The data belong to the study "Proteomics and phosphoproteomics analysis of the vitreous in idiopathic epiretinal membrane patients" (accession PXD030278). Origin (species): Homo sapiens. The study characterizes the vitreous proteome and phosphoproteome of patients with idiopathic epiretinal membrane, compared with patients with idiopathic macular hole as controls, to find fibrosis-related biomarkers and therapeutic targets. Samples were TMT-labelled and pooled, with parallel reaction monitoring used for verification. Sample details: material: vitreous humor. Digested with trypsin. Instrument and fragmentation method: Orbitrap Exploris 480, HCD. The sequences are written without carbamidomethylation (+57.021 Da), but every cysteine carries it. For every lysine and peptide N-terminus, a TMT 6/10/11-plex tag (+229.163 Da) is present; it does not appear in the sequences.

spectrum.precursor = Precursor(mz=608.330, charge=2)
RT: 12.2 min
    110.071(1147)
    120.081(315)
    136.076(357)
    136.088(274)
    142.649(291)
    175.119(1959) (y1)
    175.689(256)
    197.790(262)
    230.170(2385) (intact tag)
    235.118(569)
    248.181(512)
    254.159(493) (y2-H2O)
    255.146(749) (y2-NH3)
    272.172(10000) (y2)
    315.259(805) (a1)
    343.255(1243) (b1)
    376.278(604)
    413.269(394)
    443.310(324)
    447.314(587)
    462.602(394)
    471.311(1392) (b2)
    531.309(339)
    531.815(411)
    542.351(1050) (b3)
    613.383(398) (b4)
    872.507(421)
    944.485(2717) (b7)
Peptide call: LQAASEDPR (0.99)
Mods: only the fixed ones; Formula: C48[13C]4H87N14[15N]O18; Calculated monoisotopic mass: 1214.6458 Da; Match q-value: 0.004; From protein: Retinol-binding protein 3 (RBP3, P10745); Protein's organism: Homo sapiens; Measured neutral mass: 1214.645 Da; Order not shown by the fragments: S5-D7